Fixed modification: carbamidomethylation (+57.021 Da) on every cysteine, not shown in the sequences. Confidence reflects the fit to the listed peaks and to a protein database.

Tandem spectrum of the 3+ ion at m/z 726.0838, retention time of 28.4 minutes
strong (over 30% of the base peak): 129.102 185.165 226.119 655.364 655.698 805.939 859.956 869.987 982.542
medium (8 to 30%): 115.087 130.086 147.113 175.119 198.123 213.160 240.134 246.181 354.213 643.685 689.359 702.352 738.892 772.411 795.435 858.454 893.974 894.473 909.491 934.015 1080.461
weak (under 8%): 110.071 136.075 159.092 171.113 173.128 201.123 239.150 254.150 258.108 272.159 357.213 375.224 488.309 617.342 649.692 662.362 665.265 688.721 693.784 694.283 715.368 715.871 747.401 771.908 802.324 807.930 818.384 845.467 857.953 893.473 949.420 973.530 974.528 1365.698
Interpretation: IVPQKPSRTPVQEEVIEVK, probability 99%
Modifications: none | Elemental formula: C97H166N26O30 | Precursor mass error: +1.5 ppm | Intensity explained: 57% | Cleavages seen: 10 of 18 | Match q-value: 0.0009 | From protein: Titin (TTN, Q8WZ42) | Location: 10140-10158 | Order not fixed by the main ion series: I1-V2, P6-Q12
Matched peaks: 147.113 is y1 | 246.181 is y2 | 375.224 is y3 | 488.309 is y4 | 845.467 is y7 | 805.939 is y14(2+) | 869.987 is y15(2+) | 934.015 is y16(2+) | 982.542 is y17(2+) | 655.364 is y17(3+) | 213.160 is b2 | 795.435 is b14(2+) | 129.102 is y1-H2O | 130.086 is y1-NH3 | 357.213 is y3-H2O | 185.165 is a2 | 354.213 is int(PQK) | 655.698 is y17(3+) M+1

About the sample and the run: The sample under study is from Homo sapiens. Sample conditions: material: right atrium biopsy; clinical group: mitral valve regurgitation; fraction: 10. Proteolysis was carried out with trypsin. Instrument: Q Exactive, HCD.